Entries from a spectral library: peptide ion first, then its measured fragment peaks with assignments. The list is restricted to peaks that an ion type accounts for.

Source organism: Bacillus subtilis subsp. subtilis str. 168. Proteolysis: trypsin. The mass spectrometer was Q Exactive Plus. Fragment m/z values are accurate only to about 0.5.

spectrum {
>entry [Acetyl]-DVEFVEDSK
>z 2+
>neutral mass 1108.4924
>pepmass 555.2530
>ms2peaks
(229.2,261) a2
(234.0,29) y2
(239.1,177) b2-H2O
(257.1,173) b2
(349.2,52) y3
(358.3,18) a3
(368.0,56) b3-H2O
(386.1,366) b3
(427.3,37) y7 2+
(476.7,68) y8 2+
(478.2,270) y4
(515.3,36) b4-H2O
(577.4,285) y5
(604.2,21) a5
(614.2,22) b5-H2O
(632.2,174) b5
(724.4,999) y6
(725.5,29) y6 isotope
(853.4,859) y7
(854.6,31) y7 isotope
(963.4,26) b8
}
Certainty: 0.85

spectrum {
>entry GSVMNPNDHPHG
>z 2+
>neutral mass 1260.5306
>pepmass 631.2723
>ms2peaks
(292.3,41) y3-H2O
(310.2,72) y3
(429.3,59) y4-H2O
(444.3,137) y8 2+
(447.4,28) y4
(471.2,58) b5-H2O
(509.6,107) y9 2+
(559.2,84) y10 2+
(676.4,57) y6
(773.5,999) y7
(774.5,210) y7 isotope
(815.5,53) b8
(887.5,232) y8
(888.5,88) y8 isotope
(952.6,49) b9
(1018.5,114) y9
(1019.6,51) y9 isotope
}
Certainty: 0.99